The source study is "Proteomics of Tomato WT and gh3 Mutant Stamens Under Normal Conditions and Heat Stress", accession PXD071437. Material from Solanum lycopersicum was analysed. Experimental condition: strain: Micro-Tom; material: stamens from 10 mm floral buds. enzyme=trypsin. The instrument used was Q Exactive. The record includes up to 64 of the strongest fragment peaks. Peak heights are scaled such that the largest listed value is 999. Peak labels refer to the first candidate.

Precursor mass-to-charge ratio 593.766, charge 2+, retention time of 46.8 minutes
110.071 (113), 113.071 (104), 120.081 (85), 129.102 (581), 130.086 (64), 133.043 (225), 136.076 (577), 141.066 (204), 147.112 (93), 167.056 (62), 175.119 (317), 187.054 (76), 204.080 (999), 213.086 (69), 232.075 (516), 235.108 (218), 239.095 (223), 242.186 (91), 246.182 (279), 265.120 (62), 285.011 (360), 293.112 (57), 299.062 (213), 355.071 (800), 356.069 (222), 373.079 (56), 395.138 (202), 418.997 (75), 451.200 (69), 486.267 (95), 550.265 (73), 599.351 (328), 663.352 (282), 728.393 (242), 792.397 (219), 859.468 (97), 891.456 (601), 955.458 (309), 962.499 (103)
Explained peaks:
175.119 → y1 +R
451.200 → y3 +M[+15.9949]E
550.265 → y4 +V
663.352 → y5 +L
792.397 → y6 +E
955.458 → y7 +Y
232.075 → b2 +C[+57.0215]A
395.138 → b3 +Y
486.267 → y4-CH4SO
599.351 → y5-CH4SO
728.393 → y6-CH4SO
891.456 → y7-CH4SO
962.499 → y8-CH4SO
133.043 → a1
204.080 → a2
235.108 → int AY
265.120 → int YE-CO
293.112 → int YE
136.076 → imm Y
Peptide matches: {"C[+57.0215]AYELVM[+15.9949]ER": "99%"}
Modifications: carbamidomethylation on C1 and oxidation on M7 | Chemical formula: C49H79N13O17S2 | Intensity explained: 59% | Source protein: NADH dehydrogenase [ubiquinone] 1 beta subcomplex subunit 7 (LOC101255084, A0A3Q7FZJ2) | Organism: Solanum lycopersicum | Order taken from the database: C1-A2, M7-E8